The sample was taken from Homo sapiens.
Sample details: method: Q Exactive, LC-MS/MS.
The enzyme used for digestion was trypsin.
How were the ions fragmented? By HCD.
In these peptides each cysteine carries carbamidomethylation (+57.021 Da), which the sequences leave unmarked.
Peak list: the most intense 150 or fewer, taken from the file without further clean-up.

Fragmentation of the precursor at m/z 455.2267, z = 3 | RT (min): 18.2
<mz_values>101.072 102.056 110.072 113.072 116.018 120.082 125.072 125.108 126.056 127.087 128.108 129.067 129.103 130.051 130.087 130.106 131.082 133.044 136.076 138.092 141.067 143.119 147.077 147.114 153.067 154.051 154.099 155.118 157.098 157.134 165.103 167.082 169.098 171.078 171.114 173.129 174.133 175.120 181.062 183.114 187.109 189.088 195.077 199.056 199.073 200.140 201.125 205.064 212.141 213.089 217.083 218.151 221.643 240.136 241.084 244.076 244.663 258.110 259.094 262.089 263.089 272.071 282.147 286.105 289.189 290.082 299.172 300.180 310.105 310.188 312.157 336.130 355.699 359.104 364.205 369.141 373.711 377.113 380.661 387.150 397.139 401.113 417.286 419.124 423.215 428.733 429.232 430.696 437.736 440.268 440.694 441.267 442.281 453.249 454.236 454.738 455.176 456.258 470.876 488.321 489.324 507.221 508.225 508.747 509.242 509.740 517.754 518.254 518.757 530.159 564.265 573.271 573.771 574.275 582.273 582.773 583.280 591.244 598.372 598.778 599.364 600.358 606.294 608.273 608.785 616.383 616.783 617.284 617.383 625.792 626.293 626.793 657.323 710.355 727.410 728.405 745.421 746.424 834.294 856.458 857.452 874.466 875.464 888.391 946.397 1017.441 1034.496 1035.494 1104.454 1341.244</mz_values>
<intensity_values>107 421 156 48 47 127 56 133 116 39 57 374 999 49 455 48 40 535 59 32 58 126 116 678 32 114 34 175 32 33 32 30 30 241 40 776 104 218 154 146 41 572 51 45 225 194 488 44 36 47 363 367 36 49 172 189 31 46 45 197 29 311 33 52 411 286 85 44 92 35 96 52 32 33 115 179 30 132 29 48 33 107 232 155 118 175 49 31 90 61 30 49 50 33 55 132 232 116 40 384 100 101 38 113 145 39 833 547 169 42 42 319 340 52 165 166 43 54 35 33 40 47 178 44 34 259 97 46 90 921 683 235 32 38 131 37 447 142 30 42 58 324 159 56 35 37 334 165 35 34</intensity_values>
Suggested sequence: LSECEEQAKAAK
How sure: near certain
Mods: only the fixed ones
Elemental formula: C55H94N16O22S
Monoisotopic mass: 1362.6449 Da
Protein: Staphylococcal nuclease domain-containing protein 1 (SND1, Q7KZF4)
Order taken from the database: none
Fragment ions:
imm Q 101.072
imm E 102.056
y1-H2O 129.103
y1-NH3 130.087
y1-H2O isotope 130.106
imm C(cam) 133.044
y1 147.114
a2 173.129
a2 isotope 174.133
b2-H2O 183.114
internal SE-CO 189.088
internal SE-H2O 199.073
y2-H2O 200.140
b2 201.125
internal SE 217.083
y2 218.151
internal EE-H2O 241.084
y5++ 244.663
internal EQ 258.110
internal EE 259.094
internal EC-CO 262.089
internal EC-H2O 272.071
y3 289.189
internal EC 290.082
y6-NH3++ 300.180
b3-H2O 312.157
internal SEC-H2O 359.104
y7-H2O++ 364.205
internal SEC 377.113
internal ECE-H2O 401.113
y4 417.286
internal ECE 419.124
y8-H2O++ 428.733
y8-H2O++ isotope 429.232
y8++ 437.736
y5 488.321
y5 isotope 489.324
y9-H2O++ 508.747
y9-NH3++ 509.242
y9-NH3++ isotope 509.740
y9++ 517.754
y9++ isotope 518.254
y9++ 2nd isotope 518.757
y10-H2O++ 573.271
b10++ 573.771
b10++ isotope 574.275
y10++ 582.273
y10++ isotope 582.773
y10++ 2nd isotope 583.280
y6-NH3 599.364
y6 616.383
y11-H2O++ 616.783
y11-H2O++ isotope 617.284
y6 isotope 617.383
y11++ 625.792
y11++ isotope 626.293
y11++ 2nd isotope 626.793
y7-H2O 727.410
y7 745.421
y7 isotope 746.424
y8-H2O 856.458
y8-NH3 857.452
y8 874.466
y8 isotope 875.464
y9 1034.496
y9 isotope 1035.494